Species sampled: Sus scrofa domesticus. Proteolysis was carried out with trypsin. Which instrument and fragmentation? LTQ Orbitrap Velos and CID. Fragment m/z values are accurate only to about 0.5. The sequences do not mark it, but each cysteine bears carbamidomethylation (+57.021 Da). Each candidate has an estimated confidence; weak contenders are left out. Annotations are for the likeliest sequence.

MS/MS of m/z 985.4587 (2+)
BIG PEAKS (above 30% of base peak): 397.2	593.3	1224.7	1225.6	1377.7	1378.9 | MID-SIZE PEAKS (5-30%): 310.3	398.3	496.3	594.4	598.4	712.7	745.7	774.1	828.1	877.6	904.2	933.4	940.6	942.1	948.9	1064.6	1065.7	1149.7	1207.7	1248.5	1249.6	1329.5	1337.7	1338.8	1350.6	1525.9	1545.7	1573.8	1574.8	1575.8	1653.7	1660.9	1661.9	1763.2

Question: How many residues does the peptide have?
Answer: Length: 17 residues.

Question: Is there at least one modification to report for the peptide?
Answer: No reportable modification.

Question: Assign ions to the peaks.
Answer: y2 +YK = 310.3; y3 +S = 397.2; y4 +V = 496.3; y5 +P = 593.3; y9 = 1064.6; y10 +C = 1224.7; y11 +L = 1337.7; y13 +ST = 1525.9; y14 +Q = 1653.7; b11 = 1248.5; b12 +E = 1377.7; b14 +PV = 1573.8; b15 +S = 1660.9; y10-17 = 1207.7; a14 = 1545.7; y3 iso1 = 398.3; y5 iso1 = 594.4; b11 iso1 = 1249.6; y11 iso1 = 1338.8; b12 iso1 = 1378.9; b14 iso1 = 1574.8

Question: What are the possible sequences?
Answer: {"GCVQSTLCGREEPVSYK": 0.99}

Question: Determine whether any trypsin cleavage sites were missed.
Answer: 1; cleavage was missed after R10.

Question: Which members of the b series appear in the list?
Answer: b11, b12, b14 and b15.

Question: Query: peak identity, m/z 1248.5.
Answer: m/z 1248.5 is b11: the first 11 residues (GCVQSTLCGRE), charge 1+.